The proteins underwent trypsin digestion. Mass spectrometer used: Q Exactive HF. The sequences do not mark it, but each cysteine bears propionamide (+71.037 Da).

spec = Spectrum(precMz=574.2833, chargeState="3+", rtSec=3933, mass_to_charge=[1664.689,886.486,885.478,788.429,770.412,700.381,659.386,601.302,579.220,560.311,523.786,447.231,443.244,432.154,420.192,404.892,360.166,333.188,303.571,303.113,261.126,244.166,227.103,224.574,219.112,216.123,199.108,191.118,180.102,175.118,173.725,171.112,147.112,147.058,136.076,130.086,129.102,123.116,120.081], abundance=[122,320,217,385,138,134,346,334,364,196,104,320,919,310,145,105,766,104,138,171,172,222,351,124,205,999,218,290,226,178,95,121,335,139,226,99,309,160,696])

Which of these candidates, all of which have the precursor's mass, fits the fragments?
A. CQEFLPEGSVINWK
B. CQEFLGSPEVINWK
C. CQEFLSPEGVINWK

Result: B, CQEFLGSPEVINWK.

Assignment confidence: 99%
Peak assignments: y7++ (443.24); immonium F (120.08); y6+ (788.43); b4+ (579.22); int(PE) (227.10); y5+ (659.39); y1+ (147.11); y3+ (447.23); b3+ (432.15); y1-H2O+ (129.10); int(PE-CO) (199.11); y7+ (885.48); y4+ (560.31); b2+ (303.11); a1+ (147.06); y6-H2O+ (770.41); int(LG) (171.11); y2+ (333.19); y1-NH3+ (130.09)